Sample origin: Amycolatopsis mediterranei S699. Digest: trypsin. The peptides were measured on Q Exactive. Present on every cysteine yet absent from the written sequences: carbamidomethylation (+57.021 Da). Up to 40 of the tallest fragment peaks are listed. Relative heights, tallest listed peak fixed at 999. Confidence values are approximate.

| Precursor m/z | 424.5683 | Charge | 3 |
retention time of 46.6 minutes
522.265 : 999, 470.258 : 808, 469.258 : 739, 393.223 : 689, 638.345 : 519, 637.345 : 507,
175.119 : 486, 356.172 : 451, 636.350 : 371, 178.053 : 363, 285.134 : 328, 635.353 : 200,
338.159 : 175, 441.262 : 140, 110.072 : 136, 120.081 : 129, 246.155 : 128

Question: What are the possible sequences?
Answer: HFALPAIEFAR (prob. 99%)

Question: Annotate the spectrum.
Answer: 110.07 = imm H; 120.08 = imm F; 175.12 = y1; 246.16 = y2; 285.13 = b2; 338.16 = b3-H2O; 356.17 = b3; 393.22 = y3; 441.26 = a4; 469.26 = b4; 522.27 = y4; 635.35 = y5; 636.35 = p^2; 637.35 = b6

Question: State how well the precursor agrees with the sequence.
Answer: The error is +0.7 ppm relative to the theoretical m/z of 424.5680.

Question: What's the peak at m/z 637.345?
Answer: Peak m/z 637.345 -> b6: the first 6 residues (HFALPA), charge 1+.

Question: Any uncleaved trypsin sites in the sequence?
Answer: Zero.

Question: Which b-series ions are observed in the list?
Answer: b2, b3, b4 and b6.